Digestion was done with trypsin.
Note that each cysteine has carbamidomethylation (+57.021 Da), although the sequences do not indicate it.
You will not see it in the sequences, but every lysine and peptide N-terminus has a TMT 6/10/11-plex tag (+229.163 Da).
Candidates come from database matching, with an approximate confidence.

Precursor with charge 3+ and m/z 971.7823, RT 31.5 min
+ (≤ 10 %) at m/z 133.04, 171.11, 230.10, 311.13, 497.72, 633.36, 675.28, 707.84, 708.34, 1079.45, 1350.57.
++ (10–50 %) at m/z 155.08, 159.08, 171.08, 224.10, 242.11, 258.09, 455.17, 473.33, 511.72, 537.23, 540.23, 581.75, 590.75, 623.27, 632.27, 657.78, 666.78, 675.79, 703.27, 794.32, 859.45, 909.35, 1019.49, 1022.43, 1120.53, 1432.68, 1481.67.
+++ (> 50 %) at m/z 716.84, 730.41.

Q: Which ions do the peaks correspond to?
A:
| m/z | ion |
|---|---|
| 133.04 | immonium C(cam) |
| 155.08 | int PG |
| 159.08 | int GT |
| 171.11 | int IG |
| 224.10 | int PGS-H2O |
| 230.10 | int PC-CO |
| 242.11 | int PGS |
| 258.09 | int PC |
| 473.33 | y2 |
| 537.23 | b2 |
| 633.36 | y3 |
| 707.84 | y11-H2O^2 |
| 708.34 | y11-NH3^2 |
| 716.84 | y11^2 |
| 730.41 | y4 |
| 794.32 | b4 |
| 859.45 | y5 |
| 909.35 | b5 |
| 1019.49 | y6 |
| 1022.43 | b6 |
| 1079.45 | b7 |
| 1120.53 | y7 |
| 1350.57 | b10-H2O |
| 1432.68 | y11 |
| 1481.67 | b11 |

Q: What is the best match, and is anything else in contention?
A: CM(+15.99)PCDIGTTSLPGSATCEPCPK [99%]

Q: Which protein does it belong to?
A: Tyrosine-protein kinase ephrin type A/B receptor-like domain-containing protein (HaLaN_07471, A0A699YP47, Haematococcus lacustris), residues 350 to 371.

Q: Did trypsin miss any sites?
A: None were missed.